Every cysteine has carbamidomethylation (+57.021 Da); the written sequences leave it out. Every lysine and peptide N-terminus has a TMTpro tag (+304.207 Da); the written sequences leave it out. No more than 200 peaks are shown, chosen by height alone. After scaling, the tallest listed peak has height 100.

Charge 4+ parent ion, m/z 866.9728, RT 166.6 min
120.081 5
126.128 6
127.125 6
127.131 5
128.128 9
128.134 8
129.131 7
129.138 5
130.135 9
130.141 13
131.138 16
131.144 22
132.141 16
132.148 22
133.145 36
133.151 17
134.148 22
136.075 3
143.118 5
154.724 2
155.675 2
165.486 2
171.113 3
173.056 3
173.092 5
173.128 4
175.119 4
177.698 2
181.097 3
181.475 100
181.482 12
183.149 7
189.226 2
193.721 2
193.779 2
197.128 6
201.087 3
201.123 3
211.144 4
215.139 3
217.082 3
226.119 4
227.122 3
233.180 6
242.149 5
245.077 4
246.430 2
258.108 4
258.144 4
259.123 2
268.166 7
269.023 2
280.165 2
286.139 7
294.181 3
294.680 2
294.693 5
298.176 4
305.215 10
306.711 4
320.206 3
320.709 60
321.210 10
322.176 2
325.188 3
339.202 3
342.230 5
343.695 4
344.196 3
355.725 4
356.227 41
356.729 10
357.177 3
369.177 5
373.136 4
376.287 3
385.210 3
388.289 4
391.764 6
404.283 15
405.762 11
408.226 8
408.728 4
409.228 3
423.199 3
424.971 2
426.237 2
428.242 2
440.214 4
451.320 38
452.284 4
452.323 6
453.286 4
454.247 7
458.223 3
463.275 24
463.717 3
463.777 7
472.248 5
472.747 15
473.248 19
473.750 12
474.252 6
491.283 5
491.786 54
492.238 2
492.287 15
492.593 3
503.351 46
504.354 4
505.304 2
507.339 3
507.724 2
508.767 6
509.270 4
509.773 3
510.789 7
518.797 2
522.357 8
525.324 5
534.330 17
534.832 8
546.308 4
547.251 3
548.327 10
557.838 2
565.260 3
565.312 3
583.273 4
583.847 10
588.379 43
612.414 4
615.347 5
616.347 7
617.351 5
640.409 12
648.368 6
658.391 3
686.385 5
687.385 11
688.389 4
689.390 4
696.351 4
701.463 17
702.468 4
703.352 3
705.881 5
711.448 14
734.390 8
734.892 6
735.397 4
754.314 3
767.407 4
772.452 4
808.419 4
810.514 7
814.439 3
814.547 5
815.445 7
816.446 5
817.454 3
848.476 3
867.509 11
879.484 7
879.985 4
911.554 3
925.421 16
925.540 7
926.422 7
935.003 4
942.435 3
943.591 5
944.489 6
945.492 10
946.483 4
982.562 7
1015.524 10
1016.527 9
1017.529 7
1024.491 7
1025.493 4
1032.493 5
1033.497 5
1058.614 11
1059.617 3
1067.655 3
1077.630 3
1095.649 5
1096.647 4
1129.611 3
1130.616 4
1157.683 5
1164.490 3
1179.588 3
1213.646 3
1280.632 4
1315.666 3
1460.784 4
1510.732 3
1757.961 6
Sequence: VVHAVDGIAENGIQPLSSSEVDELIHK (99%)
Modifications: only the fixed ones
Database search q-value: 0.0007
Measured neutral mass: 3463.862 Da
Peptide ends: one end was not made by the enzyme
Order taken from the database: N11-Q14, P15-S17, S19-E20
Assigned peaks:
126.128: tag reporter
127.125: tag reporter
127.131: tag reporter
128.128: tag reporter
128.134: tag reporter
129.131: tag reporter
129.138: tag reporter
130.135: tag reporter
130.141: tag reporter
131.138: tag reporter
131.144: tag reporter
132.141: tag reporter
132.148: tag reporter
133.145: tag reporter
133.151: tag reporter
134.148: tag reporter
143.118: AV-CO internal
171.113: AV internal
173.056: DG internal
173.092: AE-CO internal
173.128: LS-CO internal
183.149: PL-CO internal
201.087: AE internal
201.123: LS internal
211.144: PL internal
217.082: SE internal
226.119: QP internal
242.149: IQ internal
245.077: DE internal
280.165: PLS-H2O internal
286.139: AVD internal
294.693: y2^2
298.176: PLS internal
305.215: cleaved tag
320.709: b3^2
321.210: b3^2 13C
339.202: IQP internal
356.227: b4^2
356.729: b4^2 13C
357.177: DGIA internal
376.287: a1
385.210: VDGI internal
404.283: b1
405.762: b5^2
423.199: HAVD internal
426.237: QPLS internal
451.320: y1
452.284: IQPL internal
452.323: y1 13C
463.275: b6^2
463.777: b6^2 13C
491.786: b7^2
492.287: b7^2 13C
503.351: b2
504.354: b2 13C
548.327: b8^2
583.847: b9^2
588.379: y2
612.414: a3
640.409: b3
648.368: b10^2
687.385: y9^2
701.463: y3
702.468: y3 13C
711.448: b4
810.514: b5
814.547: y4
879.484: y13^2
879.985: y13^2 13C
925.540: b6
935.003: y14-NH3^2
943.591: y5
982.562: b7
1058.614: y6
1059.617: y6 13C
1067.655: a8
1077.630: b8-H2O
1095.649: b8
1096.647: b8 13C
1157.683: y7
1460.784: y10
1757.961: y13

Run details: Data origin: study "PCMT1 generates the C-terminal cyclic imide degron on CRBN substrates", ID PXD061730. Organisms in this study: Homo sapiens and Mus musculus. Experimental condition: run type: fraction series; material: hippocampus; tmt channels: wild type and Crbn knockout mice (4 each); fraction: 4. Cleaved with trypsin. Spectra from Orbitrap Eclipse, fragmentation method HCD.